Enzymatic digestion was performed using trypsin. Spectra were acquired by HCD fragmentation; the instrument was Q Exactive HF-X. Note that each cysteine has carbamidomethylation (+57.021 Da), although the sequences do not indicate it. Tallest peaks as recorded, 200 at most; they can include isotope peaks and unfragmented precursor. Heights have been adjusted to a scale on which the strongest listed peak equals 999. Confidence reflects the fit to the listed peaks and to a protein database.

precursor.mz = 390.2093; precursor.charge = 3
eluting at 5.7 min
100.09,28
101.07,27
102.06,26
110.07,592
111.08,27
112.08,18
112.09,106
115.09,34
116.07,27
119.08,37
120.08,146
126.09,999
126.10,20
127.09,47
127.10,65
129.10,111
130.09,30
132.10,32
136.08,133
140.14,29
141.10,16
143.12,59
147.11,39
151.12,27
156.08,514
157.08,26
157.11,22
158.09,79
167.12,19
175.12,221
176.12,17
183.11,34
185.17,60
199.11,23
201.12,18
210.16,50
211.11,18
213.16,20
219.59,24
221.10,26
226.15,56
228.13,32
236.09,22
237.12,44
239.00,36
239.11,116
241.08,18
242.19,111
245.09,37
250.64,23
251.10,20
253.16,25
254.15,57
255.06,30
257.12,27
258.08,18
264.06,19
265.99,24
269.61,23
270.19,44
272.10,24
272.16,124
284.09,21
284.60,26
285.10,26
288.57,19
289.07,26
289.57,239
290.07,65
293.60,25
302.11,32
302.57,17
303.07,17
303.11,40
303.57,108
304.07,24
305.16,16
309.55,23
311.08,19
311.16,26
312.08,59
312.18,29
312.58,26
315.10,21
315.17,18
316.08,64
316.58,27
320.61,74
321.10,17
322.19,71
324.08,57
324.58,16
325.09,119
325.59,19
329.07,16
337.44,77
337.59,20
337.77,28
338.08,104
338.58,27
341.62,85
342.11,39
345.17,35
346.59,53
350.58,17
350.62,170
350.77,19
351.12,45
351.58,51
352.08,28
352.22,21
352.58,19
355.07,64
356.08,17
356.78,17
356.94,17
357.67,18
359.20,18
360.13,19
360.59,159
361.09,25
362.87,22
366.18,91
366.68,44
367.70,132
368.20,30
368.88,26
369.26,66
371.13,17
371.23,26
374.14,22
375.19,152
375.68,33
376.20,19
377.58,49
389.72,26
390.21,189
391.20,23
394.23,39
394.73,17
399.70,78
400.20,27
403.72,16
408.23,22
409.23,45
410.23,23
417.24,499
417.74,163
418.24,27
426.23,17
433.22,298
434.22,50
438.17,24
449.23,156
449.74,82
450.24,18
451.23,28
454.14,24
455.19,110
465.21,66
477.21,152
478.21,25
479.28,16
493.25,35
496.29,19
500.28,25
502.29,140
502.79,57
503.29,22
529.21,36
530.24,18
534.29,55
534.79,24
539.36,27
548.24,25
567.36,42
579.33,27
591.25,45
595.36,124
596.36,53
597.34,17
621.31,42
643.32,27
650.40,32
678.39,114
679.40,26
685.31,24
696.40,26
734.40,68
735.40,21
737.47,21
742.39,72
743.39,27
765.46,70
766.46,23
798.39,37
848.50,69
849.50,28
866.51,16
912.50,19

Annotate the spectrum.
| m/z | ion |
|---|---|
| 156.08 | y1 +H |
| 303.11 | y2 +M[Oxidation] |
| 529.21 | y4 +PE |
| 685.31 | y5 +R |
| 798.39 | y6 +L |
| 399.70 | y6++ |
| 449.23 | y7++ +V |
| 534.29 | y8++ +K[Acetyl] |
| 272.16 | b2 +TK[Acetyl] |
| 371.23 | b3 +V |
| 737.47 | b6 +LRP |
| 866.51 | b7 +E |
| 239.11 | y2-CH4SO |
| 465.21 | y4-CH4SO |
| 621.31 | y5-CH4SO |
| 734.40 | y6-CH4SO |
| 367.70 | y6-CH4SO++ |
| 417.24 | y7-CH4SO++ |
| 502.29 | y8-CH4SO++ |
| 254.15 | b2-H2O |
| 848.50 | b7-H2O |
| 368.88 | prec-CH4SO+++ |
| 390.21 | prec+++ |
| 102.06 | immonium E |
| 110.07 | immonium H |
| 112.09 | immonium R-NH3 |
| 126.09 | immonium K(ac)-NH3 |
| 143.12 | immonium K(ac) |
| 111.08 | immonium H iso1 |
| 127.10 | immonium K(ac)-NH3 iso1 |
| 157.08 | y1 iso1 |
| 368.20 | y6-CH4SO++ iso1 |
| 400.20 | y6++ iso1 |
| 417.74 | y7-CH4SO++ iso1 |
| 418.24 | y7-CH4SO++ iso2 |
| 449.74 | y7++ iso1 |
| 450.24 | y7++ iso2 |
| 502.79 | y8-CH4SO++ iso1 |
| 503.29 | y8-CH4SO++ iso2 |
| 534.79 | y8++ iso1 |
| 735.40 | y6-CH4SO iso1 |
| 849.50 | b7-H2O iso1 |

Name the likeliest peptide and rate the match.
TK[Acetyl]VLRPEM[Oxidation]H
Estimated probability: 99%
Other candidates: none close

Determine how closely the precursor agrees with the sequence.
Taking 390.2096 as the calculated m/z, the error equals -0.8 ppm.

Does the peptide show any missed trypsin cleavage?
Zero.